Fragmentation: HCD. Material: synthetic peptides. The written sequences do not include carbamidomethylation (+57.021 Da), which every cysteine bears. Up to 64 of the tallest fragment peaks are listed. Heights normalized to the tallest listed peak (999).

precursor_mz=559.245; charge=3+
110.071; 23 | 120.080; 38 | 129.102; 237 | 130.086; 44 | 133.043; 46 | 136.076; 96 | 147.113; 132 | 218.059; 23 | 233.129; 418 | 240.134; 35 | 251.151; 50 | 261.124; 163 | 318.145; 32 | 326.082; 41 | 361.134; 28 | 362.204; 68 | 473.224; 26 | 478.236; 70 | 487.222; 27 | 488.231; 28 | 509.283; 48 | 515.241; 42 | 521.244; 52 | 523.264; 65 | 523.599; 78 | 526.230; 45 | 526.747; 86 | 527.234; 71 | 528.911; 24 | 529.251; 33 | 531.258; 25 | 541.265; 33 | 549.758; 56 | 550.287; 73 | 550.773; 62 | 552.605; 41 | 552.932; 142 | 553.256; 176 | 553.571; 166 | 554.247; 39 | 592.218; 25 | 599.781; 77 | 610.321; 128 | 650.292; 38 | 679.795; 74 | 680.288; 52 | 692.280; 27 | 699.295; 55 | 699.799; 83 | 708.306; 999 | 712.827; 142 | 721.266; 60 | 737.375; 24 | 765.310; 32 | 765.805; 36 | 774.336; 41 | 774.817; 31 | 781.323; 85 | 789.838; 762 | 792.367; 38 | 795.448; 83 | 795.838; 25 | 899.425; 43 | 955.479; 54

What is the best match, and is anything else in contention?
PYGCNECGKTFSQK, probability 0.99

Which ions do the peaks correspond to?
708.306,y12++
789.838,y13++
233.129,a2
129.102,y1-H2O
553.571,precursor-NH3+++
261.124,b2
147.113,y1
610.321,y5
136.076,immonium Y
781.323,y13-NH3++
699.799,y12-NH3++
599.781,y10++
679.795,y11++
478.236,y8++
362.204,y3
721.266,b6
699.295,y12-H2O++
133.043,immonium C(cam)
130.086,y1-NH3
120.080,immonium F
765.805,b13++ isotope
318.145,b3
765.310,b13++
692.280,b12-H2O++
592.218,b5
218.059,int GC

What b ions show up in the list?
b2, b3, b5, b6 and b13.